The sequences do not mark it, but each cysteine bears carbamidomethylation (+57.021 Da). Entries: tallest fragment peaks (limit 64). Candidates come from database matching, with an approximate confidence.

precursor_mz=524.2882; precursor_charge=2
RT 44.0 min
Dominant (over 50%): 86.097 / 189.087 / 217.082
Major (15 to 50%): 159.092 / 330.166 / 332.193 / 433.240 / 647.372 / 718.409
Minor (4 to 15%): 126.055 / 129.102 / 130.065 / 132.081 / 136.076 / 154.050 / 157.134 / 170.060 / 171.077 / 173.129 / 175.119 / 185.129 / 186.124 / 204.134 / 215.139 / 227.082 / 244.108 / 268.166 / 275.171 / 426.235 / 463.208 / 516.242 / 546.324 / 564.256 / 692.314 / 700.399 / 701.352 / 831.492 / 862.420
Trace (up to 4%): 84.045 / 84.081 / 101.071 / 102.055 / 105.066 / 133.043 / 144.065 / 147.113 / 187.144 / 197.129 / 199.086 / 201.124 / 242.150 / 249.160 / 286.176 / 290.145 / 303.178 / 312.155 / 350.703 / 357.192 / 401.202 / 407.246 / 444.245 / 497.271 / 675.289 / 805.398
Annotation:
84.05	imm(E-H2O)
84.08	imm(K-NH3)
86.10	imm(L/I)
102.06	imm(E)
129.10	y1-H2O
147.11	y1
157.13	internal IA-CO
185.13	internal IA
186.12	y2-H2O
187.14	internal TL-CO
189.09	a2
197.13	internal TL-H2O
204.13	y2
215.14	internal TL
217.08	b2
268.17	internal IAT-H2O
275.17	y3
286.18	internal IAT
312.16	b3-H2O
330.17	b3
332.19	y4
350.70	y8-H2O++
401.20	b4
407.25	y9-H2O++
433.24	y5
546.32	y6
647.37	y7
700.40	y8-H2O
718.41	y8
831.49	y9
Possible sequences:
  SEIATLTGAGK: 0.99
Mods: none; Elemental formula: C44H78N12O17; Precursor mass error: +1.0 ppm; Intensity explained: 70%; From protein: ATP synthase subunit gamma (atp5f1c, A0A8C4IM61); Protein's organism: Dicentrarchus labrax; Neutral mass: 1046.562 Da
Likely interfering peptide: WGLQTCQR, charge 2, m/z 524.75; its peaks: y1 175.12, b2 244.11, y2 303.18, b3 357.19, y3 463.21, y4 564.26, y5 692.31, y6 805.40, y7 862.42

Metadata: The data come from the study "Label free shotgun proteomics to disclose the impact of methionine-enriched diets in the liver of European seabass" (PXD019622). Sample source (organism): Dicentrarchus labrax. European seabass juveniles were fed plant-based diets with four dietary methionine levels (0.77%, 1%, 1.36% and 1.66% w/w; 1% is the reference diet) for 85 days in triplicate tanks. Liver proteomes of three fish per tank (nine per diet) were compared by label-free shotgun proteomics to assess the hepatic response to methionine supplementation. The protease here was trypsin. Mass spectrometer: Q Exactive.